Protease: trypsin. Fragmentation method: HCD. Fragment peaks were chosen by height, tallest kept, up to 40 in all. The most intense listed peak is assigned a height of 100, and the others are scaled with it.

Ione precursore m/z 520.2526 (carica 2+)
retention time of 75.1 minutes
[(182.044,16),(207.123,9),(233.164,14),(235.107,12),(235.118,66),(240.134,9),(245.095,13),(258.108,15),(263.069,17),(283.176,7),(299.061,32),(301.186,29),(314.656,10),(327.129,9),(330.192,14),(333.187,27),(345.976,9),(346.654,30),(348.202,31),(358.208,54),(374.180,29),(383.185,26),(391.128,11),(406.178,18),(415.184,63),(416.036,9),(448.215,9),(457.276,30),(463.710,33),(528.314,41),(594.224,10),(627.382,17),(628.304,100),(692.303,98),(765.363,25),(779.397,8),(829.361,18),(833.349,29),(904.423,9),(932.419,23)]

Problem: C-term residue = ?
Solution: R, arginine.

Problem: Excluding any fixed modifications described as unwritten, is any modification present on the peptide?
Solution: Yes, modified as follows: oxidation on M5.

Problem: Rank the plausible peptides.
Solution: {"IPHPM(ox)DTGR": "98%"}

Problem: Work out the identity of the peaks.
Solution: 314.66 [y6-64^2] | 330.19 [b3-18] | 333.19 [y3] | 346.65 [y6^2] | 348.20 [b3] | 383.19 [y7-64^2] | 406.18 [y7-18^2] | 415.18 [y7^2] | 448.22 [y4] | 463.71 [y8^2] | 628.30 [y6-64] | 692.30 [y6] | 765.36 [y7-64] | 829.36 [y7]